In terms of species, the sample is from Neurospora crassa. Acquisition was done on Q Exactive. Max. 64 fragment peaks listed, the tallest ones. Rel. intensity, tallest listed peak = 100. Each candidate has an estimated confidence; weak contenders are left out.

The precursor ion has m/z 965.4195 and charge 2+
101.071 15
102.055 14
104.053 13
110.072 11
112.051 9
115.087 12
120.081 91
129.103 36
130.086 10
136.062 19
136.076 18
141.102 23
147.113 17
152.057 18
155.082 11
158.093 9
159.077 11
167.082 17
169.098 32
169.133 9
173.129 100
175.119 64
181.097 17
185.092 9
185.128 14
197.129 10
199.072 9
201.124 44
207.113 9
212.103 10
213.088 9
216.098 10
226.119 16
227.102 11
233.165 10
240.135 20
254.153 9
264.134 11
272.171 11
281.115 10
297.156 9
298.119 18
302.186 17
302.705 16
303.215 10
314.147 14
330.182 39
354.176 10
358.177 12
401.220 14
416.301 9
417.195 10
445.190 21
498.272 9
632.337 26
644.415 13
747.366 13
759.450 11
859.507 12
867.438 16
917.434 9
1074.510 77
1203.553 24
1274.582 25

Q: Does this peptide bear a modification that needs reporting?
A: Yes: phosphorylation on S3.

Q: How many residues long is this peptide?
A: 16 amino acid residues.

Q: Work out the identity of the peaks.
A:
| m/z | ion |
|---|---|
| 175.12 | y1 |
| 632.34 | y5 |
| 747.37 | y6 |
| 1074.51 | y9 |
| 1203.55 | y10 |
| 1274.58 | y11 |
| 158.09 | y1-NH3 |
| 298.12 | b3-H3PO4 |
| 445.19 | b4-H3PO4 |
| 102.06 | E immonium |
| 104.05 | M immonium |
| 120.08 | F immonium |

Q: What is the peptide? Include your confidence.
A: MPS[+79.9663]FLAEPTEDTENLR - 0.99

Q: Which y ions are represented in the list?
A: y1, y5, y6, y9, y10 and y11.

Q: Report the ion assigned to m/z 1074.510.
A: Peak at m/z 1074.510, assigned y9: the last 9 residues (PTEDTENLR), charge 1+.

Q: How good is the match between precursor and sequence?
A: The mass error is +0.9 ppm, as the calculated m/z is 965.4186.